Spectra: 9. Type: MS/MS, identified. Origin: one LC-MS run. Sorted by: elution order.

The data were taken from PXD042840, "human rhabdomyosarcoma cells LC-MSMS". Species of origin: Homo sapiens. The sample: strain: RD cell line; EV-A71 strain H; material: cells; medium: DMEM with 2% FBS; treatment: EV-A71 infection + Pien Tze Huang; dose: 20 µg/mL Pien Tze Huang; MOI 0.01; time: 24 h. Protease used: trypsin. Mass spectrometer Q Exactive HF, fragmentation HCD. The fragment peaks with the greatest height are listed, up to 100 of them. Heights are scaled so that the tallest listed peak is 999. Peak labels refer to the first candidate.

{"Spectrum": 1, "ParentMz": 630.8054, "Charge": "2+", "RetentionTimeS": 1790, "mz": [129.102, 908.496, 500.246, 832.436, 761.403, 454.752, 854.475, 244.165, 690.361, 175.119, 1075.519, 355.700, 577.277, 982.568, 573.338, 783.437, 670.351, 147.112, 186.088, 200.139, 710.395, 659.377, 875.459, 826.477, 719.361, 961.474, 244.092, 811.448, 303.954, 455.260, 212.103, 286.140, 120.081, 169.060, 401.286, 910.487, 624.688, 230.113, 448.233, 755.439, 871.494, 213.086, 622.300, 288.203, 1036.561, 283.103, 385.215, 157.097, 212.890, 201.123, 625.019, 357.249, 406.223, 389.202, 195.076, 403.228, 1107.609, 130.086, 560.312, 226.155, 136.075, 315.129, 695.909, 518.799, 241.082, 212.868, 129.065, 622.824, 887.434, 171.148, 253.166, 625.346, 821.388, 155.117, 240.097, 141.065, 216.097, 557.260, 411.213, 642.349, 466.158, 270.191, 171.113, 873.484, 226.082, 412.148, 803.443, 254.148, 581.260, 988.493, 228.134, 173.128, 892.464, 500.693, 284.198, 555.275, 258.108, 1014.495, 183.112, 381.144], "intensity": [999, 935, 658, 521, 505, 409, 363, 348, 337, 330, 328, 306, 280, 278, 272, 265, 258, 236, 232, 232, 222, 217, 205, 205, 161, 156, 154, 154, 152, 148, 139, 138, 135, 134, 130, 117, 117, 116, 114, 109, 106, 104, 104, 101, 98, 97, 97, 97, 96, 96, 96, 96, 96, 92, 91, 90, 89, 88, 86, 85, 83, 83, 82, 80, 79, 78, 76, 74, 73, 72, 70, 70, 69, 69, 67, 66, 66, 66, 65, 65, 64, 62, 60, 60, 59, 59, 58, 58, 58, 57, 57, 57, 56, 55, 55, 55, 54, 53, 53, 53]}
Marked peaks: 169.060 [b2-NH3] | 175.119 [y1] | 186.088 [b2] | 270.191 [y2-H2O] | 283.103 [b3-NH3] | 288.203 [y2] | 315.129 [internal-NEA] | 412.148 [b4-NH3] | 448.233 [y3] | 577.277 [y4] | 690.361 [y5] | 761.403 [y6] | 832.436 [y7] | 961.474 [y8] | 1075.519 [y9]
Likeliest peptide: GQNEAALEC[Carbamidomethyl]LR 0.99
Mods: carbamidomethylation on C9 | Elemental formula: C50H85N17O19S | Backbone bonds with an ion: 9 of 10 | Protein match: Interferon-induced protein with tetratricopeptide repeats 2 (IFIT2, P09913) | Position in protein: 65-75 | Order not fixed by the main ion series: G1-Q2

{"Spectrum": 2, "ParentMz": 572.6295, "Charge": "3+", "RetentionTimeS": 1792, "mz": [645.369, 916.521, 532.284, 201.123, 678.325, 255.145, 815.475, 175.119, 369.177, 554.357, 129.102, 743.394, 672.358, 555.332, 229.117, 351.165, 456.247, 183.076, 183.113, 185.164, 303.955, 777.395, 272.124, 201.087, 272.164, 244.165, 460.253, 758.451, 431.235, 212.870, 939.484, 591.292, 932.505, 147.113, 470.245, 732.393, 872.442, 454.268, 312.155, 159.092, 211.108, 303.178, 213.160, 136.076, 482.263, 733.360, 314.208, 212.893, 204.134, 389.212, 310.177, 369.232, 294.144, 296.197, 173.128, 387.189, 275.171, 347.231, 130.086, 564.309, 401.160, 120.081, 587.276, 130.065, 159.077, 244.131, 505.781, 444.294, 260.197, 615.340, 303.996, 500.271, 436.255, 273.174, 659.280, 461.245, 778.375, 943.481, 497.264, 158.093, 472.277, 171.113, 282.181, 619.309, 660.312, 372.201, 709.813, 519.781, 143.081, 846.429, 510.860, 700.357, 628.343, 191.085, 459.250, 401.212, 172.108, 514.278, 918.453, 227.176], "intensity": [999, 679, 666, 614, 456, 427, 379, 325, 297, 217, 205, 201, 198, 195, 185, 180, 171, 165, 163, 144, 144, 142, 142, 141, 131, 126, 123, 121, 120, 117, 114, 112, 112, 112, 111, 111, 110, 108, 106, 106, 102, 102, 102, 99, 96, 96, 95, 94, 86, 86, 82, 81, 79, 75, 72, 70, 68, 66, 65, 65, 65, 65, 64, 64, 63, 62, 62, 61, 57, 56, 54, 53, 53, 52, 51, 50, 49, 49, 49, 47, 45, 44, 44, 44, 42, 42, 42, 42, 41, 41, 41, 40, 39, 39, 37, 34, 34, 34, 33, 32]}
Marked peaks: 129.102 [y1-H2O] | 130.086 [y1-NH3] | 136.076 [immonium Y] | 147.113 [y1] | 159.092 [immonium W] | 204.134 [y2] | 275.171 [y3] | 389.212 [y4] | 460.253 [y5] | 461.245 [b8-H2O^2+] | 470.245 [b8^2+] | 519.781 [b9^2+] | 591.292 [y6] | 660.312 [y7-H2O] | 678.325 [y7] | 777.395 [y8] | 939.484 [b8]
Likeliest peptide: LKHYGPGWVSMANAGK 0.90
Mods: none | Elemental formula: C78H118N22O20S | Backbone bonds with an ion: 8 of 15 | Protein match: Peptidyl-prolyl cis-trans isomerase B (PPIB, P23284) | Position in protein: 130-145 | Order not fixed by the main ion series: L1-W8

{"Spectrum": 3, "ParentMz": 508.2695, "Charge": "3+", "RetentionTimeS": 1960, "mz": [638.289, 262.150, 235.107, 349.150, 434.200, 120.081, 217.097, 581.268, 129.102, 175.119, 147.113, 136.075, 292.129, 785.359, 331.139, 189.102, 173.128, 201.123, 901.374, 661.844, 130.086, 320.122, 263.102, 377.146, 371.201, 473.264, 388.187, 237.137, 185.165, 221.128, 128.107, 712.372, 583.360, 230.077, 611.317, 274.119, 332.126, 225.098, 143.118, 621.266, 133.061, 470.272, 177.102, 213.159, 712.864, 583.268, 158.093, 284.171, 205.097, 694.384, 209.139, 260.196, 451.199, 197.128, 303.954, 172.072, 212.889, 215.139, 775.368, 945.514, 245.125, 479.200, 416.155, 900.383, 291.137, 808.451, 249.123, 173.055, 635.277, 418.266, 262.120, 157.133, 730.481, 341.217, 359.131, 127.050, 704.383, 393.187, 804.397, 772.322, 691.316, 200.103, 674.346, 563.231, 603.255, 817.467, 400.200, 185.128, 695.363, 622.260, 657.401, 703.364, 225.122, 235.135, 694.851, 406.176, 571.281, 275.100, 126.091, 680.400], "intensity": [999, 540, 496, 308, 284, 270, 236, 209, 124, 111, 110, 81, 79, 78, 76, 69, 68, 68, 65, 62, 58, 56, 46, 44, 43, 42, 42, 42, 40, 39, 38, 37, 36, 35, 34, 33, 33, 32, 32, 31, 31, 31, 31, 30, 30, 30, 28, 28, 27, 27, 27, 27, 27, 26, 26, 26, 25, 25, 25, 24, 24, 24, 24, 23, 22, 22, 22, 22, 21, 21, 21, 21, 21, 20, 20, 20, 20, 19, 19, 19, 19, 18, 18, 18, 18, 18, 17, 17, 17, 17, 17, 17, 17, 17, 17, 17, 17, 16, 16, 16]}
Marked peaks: 120.081 [immonium F] | 129.102 [y1-H2O] | 130.086 [y1-NH3] | 136.075 [immonium Y] | 147.113 [y1] | 173.128 [a2] | 201.123 [b2] | 260.196 [y2] | 418.266 [y4] | 473.264 [y8^2+] | 611.317 [y10^2+] | 661.844 [y11^2+] | 680.400 [y6] | 703.364 [y12-H2O^2+] | 712.372 [y12^2+] | 808.451 [y7] | 945.514 [y8]
Likeliest peptide: VTTFEHQYVSAIK 0.90
Mods: none | Elemental formula: C70H107N17O21 | Backbone bonds with an ion: 9 of 12 | Protein match: Guanine nucleotide-binding protein subunit alpha-11 (GNA11, P29992) | Position in protein: 121-133 | Order not fixed by the main ion series: F4-E5, Y8-V9, S10-A11

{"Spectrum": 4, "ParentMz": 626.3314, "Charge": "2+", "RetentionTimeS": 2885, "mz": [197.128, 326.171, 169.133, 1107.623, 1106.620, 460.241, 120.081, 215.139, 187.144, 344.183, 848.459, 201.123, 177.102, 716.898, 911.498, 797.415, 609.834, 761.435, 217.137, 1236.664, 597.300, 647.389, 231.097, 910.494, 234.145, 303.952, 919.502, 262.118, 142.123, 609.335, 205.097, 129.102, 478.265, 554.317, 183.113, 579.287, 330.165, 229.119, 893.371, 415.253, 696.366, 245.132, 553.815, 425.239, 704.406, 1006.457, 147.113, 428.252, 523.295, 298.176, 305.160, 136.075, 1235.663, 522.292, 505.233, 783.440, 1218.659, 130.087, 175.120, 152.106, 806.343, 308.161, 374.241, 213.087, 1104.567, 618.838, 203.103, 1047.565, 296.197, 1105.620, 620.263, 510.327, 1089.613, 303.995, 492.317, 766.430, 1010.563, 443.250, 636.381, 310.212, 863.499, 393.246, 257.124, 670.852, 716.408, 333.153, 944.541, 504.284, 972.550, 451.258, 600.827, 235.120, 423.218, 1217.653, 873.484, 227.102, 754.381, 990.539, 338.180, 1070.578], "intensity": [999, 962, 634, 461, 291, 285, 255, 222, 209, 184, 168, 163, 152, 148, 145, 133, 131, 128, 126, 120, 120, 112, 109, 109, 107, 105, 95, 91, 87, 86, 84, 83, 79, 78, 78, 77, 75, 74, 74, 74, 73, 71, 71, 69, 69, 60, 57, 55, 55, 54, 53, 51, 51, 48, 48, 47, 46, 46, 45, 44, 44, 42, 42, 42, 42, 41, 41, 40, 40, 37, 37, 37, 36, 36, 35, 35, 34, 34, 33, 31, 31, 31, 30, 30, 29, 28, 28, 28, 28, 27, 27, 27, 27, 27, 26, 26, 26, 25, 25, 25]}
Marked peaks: 120.081 [immonium F] | 175.120 [y1] | 177.102 [a2] | 205.097 [b2] | 262.118 [b3] | 305.160 [y2-NH3] | 333.153 [b4] | 704.406 [y6] | 761.435 [y7] | 848.459 [y8] | 919.502 [y9] | 990.539 [y10] | 1047.565 [y11] | 1104.567 [y12]
Likeliest peptide: FGGAASGPTALFR 0.90
Mods: none | Elemental formula: C57H86N16O16 | Backbone bonds with an ion: 8 of 12 | Protein match: Smoothelin-like protein 1 (SMTNL1, A8MU46) | Position in protein: 356-368 | Order not fixed by the main ion series: P8-F12

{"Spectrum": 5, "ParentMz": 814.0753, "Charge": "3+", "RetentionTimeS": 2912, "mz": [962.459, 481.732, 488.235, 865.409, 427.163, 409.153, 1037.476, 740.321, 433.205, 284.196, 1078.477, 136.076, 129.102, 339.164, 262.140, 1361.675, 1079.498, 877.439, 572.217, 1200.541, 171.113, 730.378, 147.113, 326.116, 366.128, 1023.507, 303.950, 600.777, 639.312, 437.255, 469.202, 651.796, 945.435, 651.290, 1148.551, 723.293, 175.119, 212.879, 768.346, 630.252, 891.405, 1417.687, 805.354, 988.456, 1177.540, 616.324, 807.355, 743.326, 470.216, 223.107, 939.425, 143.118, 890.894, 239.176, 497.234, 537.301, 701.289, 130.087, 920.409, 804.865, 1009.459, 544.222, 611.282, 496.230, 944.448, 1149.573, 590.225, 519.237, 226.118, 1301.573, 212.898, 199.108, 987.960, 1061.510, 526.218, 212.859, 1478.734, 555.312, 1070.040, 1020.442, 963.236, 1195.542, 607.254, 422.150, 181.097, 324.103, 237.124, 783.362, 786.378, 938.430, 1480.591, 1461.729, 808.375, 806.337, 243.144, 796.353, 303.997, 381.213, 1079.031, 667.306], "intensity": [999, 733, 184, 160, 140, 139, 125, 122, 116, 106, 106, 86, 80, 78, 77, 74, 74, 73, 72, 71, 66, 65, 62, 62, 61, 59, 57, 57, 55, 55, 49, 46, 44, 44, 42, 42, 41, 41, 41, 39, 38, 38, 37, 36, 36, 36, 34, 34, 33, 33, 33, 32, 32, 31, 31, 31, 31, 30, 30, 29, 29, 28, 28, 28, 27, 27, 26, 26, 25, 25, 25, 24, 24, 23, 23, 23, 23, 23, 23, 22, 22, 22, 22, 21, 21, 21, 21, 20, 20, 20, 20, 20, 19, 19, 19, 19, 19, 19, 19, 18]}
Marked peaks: 136.076 [immonium Y] | 143.118 [a2] | 171.113 [b2] | 175.119 [y1] | 181.097 [internal-PT-H2O] | 199.108 [internal-PT] | 226.118 [internal-PQ] | 284.196 [b3] | 381.213 [internal-SVPP] | 433.205 [y7^2+] | 437.255 [y3] | 469.202 [internal-PQNE] | 481.732 [y8^2+] | 497.234 [internal-PSSPQ] | 537.301 [b6-H2O] | 555.312 [b6] | 639.312 [y5] | 667.306 [internal-PQNEPT] | 768.346 [y6] | 865.409 [y7] | 877.439 [b9-NH3] | 944.448 [y8-H2O] | 945.435 [y8-NH3] | 962.459 [y8] | 1023.507 [b10] | 1061.510 [y9] | 1148.551 [y10] | 1361.675 [b14-H2O] | 1417.687 [y13] | 1461.729 [b15-NH3] | 1478.734 [b15]
Likeliest peptide: GLIPSSPQNEPTASVPPESDVYR 0.99
Mods: none | Elemental formula: C106H166N28O38 | Backbone bonds with an ion: 12 of 22 | Protein match: Isoform 2 of PDZ and LIM domain protein 3 (PDLIM3, Q53GG5-2) | Position in protein: 165-187 | Order not fixed by the main ion series: G1-L2, P4-S6, P7-E10, P11-A13, S19-D20, V21-Y22

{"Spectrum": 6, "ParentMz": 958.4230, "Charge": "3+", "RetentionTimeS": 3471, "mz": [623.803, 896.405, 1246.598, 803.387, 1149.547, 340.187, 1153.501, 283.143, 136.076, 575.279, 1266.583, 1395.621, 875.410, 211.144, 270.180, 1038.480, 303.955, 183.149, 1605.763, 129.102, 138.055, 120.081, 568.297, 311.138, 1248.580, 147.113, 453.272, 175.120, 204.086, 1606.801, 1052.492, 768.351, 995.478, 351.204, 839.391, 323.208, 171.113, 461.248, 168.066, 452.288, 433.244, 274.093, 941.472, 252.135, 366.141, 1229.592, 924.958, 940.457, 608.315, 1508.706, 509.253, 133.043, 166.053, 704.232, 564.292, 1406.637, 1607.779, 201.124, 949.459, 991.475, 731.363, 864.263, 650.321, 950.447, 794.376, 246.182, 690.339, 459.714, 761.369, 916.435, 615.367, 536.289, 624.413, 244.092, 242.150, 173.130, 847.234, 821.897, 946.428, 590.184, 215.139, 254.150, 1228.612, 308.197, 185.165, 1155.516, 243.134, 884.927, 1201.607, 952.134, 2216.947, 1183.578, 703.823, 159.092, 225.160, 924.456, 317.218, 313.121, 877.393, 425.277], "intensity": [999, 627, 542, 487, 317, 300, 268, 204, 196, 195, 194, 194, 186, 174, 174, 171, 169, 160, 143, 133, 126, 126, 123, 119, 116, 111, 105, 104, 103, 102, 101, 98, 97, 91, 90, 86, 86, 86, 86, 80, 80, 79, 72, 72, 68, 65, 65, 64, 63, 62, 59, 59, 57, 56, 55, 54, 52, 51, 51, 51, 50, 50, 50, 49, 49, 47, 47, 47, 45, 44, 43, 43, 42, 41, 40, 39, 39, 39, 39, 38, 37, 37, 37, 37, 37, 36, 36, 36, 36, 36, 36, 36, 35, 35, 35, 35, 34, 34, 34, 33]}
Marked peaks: 120.081 [immonium F] | 133.043 [immonium C(cam)] | 136.076 [immonium Y] | 171.113 [b2] | 175.120 [y1] | 252.135 [internal-PPG] | 254.150 [internal-PGV] | 270.180 [b3] | 351.204 [internal-PPGV] | 433.244 [b4] | 461.248 [y4] | 536.289 [a5] | 564.292 [b5] | 575.279 [y11^2+] | 608.315 [y5] | 623.803 [y12^2+] | 703.823 [y13^2+] | 768.351 [y6] | 839.391 [y7] | 896.405 [y8] | 995.478 [y9] | 1052.492 [y10] | 1149.547 [y11] | 1228.612 [y12-H2O] | 1229.592 [y12-NH3] | 1246.598 [y12] | 1406.637 [y13]
Likeliest peptide: GLVYMSIC[Carbamidomethyl]GENENC[Carbamidomethyl]PPGVGAC[Carbamidomethyl]FGQTR 0.99
Mods: carbamidomethylation on C8, carbamidomethylation on C14 and carbamidomethylation on C21 | Elemental formula: C119H185N35O40S4 | Backbone bonds with an ion: 15 of 25 | Protein match: Cation-independent mannose-6-phosphate receptor (IGF2R, P11717) | Position in protein: 1546-1571 | Order not fixed by the main ion series: G1-L2, S6-N13, G23-T25
Probably mixed in: FYPLEIDYGQDEEAVK/2 at m/z 958.46, with 147.113 [y1] | 246.182 [y2] | 311.138 [b2] | 317.218 [y3] | 650.321 [b5] | 875.410 [y8] | 1038.480 [y9] | 1153.501 [y10] | 1266.583 [y11] | 1395.621 [y12] | 1508.706 [y13] | 1605.763 [y14]

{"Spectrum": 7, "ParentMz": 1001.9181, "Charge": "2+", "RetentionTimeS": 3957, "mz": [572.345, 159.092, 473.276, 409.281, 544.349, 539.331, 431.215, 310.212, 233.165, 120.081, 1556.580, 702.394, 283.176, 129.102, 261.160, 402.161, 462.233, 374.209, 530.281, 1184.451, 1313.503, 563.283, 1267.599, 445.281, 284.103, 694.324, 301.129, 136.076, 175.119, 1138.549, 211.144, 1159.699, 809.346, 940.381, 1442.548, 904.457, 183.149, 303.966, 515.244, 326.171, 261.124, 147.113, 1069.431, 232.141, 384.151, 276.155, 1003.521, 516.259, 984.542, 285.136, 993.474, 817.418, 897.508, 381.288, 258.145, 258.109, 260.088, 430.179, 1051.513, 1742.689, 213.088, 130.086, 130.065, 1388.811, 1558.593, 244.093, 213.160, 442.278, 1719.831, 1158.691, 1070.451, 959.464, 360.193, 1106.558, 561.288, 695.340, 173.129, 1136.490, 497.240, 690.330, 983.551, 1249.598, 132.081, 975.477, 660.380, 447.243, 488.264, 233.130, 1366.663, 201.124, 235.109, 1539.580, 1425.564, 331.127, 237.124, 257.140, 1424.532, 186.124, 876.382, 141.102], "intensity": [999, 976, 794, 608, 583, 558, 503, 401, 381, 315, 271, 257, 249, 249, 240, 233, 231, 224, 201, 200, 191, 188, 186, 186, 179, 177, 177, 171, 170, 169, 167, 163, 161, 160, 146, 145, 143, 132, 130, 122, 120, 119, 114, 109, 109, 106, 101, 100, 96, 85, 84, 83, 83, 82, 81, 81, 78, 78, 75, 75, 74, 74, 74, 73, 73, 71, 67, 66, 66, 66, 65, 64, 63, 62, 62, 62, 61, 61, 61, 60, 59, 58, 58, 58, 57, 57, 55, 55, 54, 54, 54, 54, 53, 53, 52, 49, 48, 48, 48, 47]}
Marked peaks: 120.081 [immonium F] | 129.102 [y1-H2O] | 130.086 [y1-NH3] | 147.113 [y1] | 159.092 [immonium W] | 233.165 [a2] | 258.145 [y2-H2O] | 261.160 [b2] | 276.155 [y2] | 447.243 [b3] | 462.233 [y3] | 561.288 [b4] | 563.283 [y4] | 690.330 [b5] | 694.324 [y5] | 809.346 [y6] | 940.381 [y7] | 1069.431 [y8] | 1184.451 [y9] | 1313.503 [y10] | 1424.532 [y11-H2O] | 1442.548 [y11] | 1539.580 [y12-NH3] | 1556.580 [y12] | 1742.689 [y13]
Likeliest peptide: FLWNEEDEMDMTWEK 0.99
Mods: none | Elemental formula: C89H123N19O30S2 | Backbone bonds with an ion: 13 of 14 | Protein match: Protein FRA10AC1 (FRA10AC1, Q70Z53) | Position in protein: 115-129 | Order not fixed by the main ion series: F1-L2

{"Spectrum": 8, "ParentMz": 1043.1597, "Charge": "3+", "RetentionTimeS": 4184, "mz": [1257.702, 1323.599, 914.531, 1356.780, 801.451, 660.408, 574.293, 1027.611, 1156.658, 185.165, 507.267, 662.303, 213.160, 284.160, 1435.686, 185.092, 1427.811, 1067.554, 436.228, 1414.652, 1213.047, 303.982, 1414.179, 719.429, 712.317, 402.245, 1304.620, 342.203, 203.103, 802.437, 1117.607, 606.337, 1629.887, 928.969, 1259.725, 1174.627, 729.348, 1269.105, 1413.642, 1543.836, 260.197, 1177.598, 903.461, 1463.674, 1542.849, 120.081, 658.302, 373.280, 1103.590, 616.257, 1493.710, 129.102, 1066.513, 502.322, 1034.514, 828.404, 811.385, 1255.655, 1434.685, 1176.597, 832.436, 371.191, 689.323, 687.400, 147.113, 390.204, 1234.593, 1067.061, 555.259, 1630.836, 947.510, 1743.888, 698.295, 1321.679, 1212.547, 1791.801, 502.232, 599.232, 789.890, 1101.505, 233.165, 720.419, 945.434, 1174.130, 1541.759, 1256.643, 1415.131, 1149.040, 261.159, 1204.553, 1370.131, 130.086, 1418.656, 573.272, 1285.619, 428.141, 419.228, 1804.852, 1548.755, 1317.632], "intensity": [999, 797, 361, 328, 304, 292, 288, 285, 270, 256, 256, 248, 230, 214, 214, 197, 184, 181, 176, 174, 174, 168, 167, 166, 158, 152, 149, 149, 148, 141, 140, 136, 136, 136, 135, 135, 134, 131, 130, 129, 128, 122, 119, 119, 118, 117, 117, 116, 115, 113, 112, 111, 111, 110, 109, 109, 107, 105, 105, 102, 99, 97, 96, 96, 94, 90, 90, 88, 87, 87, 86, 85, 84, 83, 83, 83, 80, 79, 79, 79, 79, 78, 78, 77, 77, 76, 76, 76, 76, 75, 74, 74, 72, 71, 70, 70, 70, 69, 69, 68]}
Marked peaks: 185.092 [b2-H2O] | 203.103 [b2] | 284.160 [b3-H2O] | 371.191 [b4-H2O] | 402.245 [y3] | 502.232 [b5-H2O] | 573.272 [b6-H2O] | 574.293 [y5] | 662.303 [y11^2+] | 689.323 [y6] | 903.461 [y8] | 945.434 [y16^2+] | 1066.513 [y9] | 1212.547 [y20^2+] | 1213.047 [y20^2+ iso1] | 1269.105 [y21^2+] | 1304.620 [y22^2+] | 1323.599 [y11] | 1370.131 [y23^2+] | 1413.642 [y24^2+] | 1418.656 [y12-H2O] | 1493.710 [y13] | 1804.852 [b16]
Likeliest peptide: TTVSMALEEYLVC[Carbamidomethyl]HGIPC[Carbamidomethyl]YTLDGDNIR 0.99
Mods: carbamidomethylation on C13 and carbamidomethylation on C18 | Elemental formula: C134H211N35O45S3 | Backbone bonds with an ion: 14 of 26 | Protein match: Bifunctional 3'-phosphoadenosine 5'-phosphosulfate synthase 1 (PAPSS1, O43252) | Position in protein: 66-92 | Order not fixed by the main ion series: E8-L11, V12-H14, G15-I16, P17-C18, T20-L21, G23-D24, N25-R27
Probably mixed in: IVENSDAVTEILNNAELLK/2 at m/z 1043.06, with 147.113 [y1] | 213.160 [b2] | 260.197 [y2] | 342.203 [b3] | 373.280 [y3] | 502.322 [y4] | 658.302 [b6] | 687.400 [y6] | 801.451 [y7] | 828.404 [b8] | 914.531 [y8] | 1027.611 [y9] | 1156.658 [y10] | 1257.702 [y11] | 1356.780 [y12] | 1427.811 [y13]

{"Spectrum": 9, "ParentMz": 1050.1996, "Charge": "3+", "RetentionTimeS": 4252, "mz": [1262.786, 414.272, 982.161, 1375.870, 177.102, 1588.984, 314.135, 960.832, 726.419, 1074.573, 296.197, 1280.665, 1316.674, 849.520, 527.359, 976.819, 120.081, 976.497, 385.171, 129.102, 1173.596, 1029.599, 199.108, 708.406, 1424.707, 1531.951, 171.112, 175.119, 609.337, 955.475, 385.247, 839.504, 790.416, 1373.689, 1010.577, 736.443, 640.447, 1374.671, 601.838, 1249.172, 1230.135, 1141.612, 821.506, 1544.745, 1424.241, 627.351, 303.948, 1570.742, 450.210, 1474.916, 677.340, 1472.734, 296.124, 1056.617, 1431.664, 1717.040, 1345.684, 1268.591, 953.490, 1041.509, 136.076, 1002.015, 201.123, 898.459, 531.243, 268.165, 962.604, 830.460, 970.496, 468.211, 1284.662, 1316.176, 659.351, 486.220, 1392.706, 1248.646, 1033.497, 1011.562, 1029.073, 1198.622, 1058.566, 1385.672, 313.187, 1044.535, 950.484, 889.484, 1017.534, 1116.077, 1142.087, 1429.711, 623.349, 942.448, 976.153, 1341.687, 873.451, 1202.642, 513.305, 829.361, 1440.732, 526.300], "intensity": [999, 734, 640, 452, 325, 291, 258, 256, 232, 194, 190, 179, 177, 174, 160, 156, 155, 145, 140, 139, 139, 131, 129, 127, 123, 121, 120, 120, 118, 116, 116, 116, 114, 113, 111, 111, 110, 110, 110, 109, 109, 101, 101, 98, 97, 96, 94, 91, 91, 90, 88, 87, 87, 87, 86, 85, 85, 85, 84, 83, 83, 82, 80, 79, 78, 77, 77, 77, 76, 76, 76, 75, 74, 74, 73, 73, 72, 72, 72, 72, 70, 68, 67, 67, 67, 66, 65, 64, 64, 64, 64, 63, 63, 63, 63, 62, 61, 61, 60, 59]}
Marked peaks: 120.081 [immonium F] | 175.119 [y1] | 177.102 [a2] | 296.124 [internal-PTD-H2O] | 314.135 [internal-PTD] | 385.171 [internal-PTDA] | 450.210 [y3] | 486.220 [internal-PTDAT] | 601.838 [y10^2+] | 627.351 [y11-CH4SO^2+] | 659.351 [y11^2+] | 677.340 [y5] | 790.416 [y6] | 873.451 [y14^2+] | 889.484 [y7] | 982.161 [y25^3+] | 1002.015 [y16^2+] | 1010.577 [y9-CH4SO] | 1058.566 [y17^2+] | 1074.573 [y9] | 1116.077 [y18^2+] | 1173.596 [y19^2+] | 1230.135 [y20^2+] | 1280.665 [y21^2+] | 1316.176 [y22^2+] | 1316.674 [y22^2+ iso1] | 1341.687 [b24-NH3^2+] | 1373.689 [y23^2+] | 1385.672 [b13-H2O] | 1429.711 [y12-NH3] | 1440.732 [y25-CH4SO^2+] | 1472.734 [y25^2+]
Likeliest peptide: GFPTDATLDDIKEWLEDKGQVLNIQM[Oxidation]R 0.99
Mods: oxidation on M26 | Elemental formula: C138H218N36O46S | Backbone bonds with an ion: 18 of 26 | Protein match: Lupus La protein (SSB, P05455) | Position in protein: 117-143 | Order not fixed by the main ion series: G1-F2, P3-T4, K12-E13, W14-E16, G19-Q20, N23-I24, Q25-M26